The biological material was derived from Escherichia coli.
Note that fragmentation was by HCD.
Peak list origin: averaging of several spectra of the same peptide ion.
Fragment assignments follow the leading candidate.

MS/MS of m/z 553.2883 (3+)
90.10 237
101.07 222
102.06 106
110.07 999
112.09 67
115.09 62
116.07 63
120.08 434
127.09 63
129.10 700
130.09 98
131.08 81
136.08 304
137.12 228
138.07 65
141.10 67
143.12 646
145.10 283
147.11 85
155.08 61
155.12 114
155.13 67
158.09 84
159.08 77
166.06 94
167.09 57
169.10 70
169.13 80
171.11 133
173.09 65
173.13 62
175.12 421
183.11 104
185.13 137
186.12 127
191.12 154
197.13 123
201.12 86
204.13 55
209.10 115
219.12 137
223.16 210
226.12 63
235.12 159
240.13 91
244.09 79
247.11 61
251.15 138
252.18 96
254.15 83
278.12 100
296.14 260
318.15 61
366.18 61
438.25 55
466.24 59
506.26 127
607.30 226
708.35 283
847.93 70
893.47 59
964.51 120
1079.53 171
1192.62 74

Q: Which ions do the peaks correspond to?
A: y1 +R (175.12), y4 +TTE (506.26), y5 +T (607.30), y6 +T (708.35), y8 +GK (893.47), y9 +A (964.51), y10 +D (1079.53), y11 +I (1192.62), b2 +GI (171.11), b5 +SAH (466.24), y1-NH3 (158.09), b3-H2O (240.13), a2 (143.12), a5 (438.25), int DAG (244.09), int SAH-H2O (278.12), int SAH (296.14), int HID (366.18), Imm-E (102.06), Imm-H (110.07), Imm-R-NH3 (112.09)

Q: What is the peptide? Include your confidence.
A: {"GISAHIDAGKTTTTER": 0.99}

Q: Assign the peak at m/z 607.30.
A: Identity of m/z 607.30: y5 - the last 5 residues (TTTER), charge 1+.